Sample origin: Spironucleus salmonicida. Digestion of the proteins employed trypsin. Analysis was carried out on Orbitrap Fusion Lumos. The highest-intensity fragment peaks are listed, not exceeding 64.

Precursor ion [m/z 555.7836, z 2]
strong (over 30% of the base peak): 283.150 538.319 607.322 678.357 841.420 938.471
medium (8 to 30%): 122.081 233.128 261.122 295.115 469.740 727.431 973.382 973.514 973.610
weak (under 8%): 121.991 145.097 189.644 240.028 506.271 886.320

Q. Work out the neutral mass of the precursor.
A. Multiplying (m/z − 1.00728) by 2 gives a neutral mass of 1109.553 Da.

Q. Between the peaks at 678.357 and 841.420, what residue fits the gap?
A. The residue mass of tyrosine (Y) is 163.063, which matches the gap of 163.063.

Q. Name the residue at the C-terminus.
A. Arginine (R).

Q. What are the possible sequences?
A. TAPYATLMSR 0.99

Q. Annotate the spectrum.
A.
* 678.357 = y6
* 841.420 = y7
* 938.471 = y8
* 607.322 = y5
* 233.128 = int PY-CO
* 469.740 = y8(2+)
* 261.122 = int PY
* 506.271 = y4
* 145.097 = a2